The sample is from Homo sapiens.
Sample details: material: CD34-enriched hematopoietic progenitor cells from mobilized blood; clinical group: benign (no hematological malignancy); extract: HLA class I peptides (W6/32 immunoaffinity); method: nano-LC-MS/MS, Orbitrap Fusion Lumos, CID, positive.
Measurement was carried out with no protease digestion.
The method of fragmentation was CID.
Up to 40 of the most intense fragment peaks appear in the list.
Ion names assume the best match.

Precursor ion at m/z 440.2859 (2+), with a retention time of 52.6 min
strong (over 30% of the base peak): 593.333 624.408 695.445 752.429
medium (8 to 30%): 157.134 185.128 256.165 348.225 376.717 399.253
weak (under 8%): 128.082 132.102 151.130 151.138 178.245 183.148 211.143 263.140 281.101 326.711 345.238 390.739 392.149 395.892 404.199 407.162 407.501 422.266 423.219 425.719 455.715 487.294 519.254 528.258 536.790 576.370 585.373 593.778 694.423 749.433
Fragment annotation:
ion	m/z
y1	132.10
y6	624.41
y7	695.45
y7++	348.23
b2	185.13
b3	256.17
y2-H2O	211.14
a2	157.13
Shortlist: {"ALAPKIGPL": "98%"}
Intensity explained: 38%
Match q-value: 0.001
Source protein: Large ribosomal subunit protein uL11 (RPL12, P30050)
Neutral mass: 878.557 Da